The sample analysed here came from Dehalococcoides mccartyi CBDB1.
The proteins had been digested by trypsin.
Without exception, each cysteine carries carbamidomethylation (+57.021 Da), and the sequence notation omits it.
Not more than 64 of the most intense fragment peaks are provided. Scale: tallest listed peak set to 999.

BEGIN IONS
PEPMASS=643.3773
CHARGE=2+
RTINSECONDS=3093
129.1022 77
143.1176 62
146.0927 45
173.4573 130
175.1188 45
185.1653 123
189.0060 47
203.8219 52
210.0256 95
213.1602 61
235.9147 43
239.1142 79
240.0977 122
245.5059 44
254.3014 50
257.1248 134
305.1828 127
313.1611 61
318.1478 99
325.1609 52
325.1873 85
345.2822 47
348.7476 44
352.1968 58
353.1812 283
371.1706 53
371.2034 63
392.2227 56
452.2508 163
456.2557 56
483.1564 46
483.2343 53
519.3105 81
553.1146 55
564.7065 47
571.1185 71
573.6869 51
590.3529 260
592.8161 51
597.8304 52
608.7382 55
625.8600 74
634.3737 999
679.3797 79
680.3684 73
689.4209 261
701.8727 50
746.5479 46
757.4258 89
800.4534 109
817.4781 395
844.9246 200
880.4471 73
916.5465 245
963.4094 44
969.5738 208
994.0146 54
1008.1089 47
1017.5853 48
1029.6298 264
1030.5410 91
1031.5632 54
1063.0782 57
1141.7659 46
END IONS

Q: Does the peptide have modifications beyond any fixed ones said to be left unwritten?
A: Negative.

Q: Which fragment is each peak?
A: y1-H2O = 129.1022, internal-IV-CO = 185.1653, internal-IV = 213.1602, b2-H2O = 239.1142, b2-NH3 = 240.0977, b2 = 257.1248, y3 = 305.1828, b3-H2O = 352.1968, b3-NH3 = 353.1812, b4-NH3 = 452.2508, y5 = 519.3105, y6 = 590.3529, p-H2O^2 = 634.3737, b6-NH3 = 679.3797, y7 = 689.4209, y8-NH3 = 800.4534, y8 = 817.4781, y9 = 916.5465, y10 = 1029.6298

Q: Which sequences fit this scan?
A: QQIVQVATITGK
Assignment confidence: 0.99
Also possible: n/a

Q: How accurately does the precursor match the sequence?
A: Computed m/z 643.3774, giving -0.1 ppm error.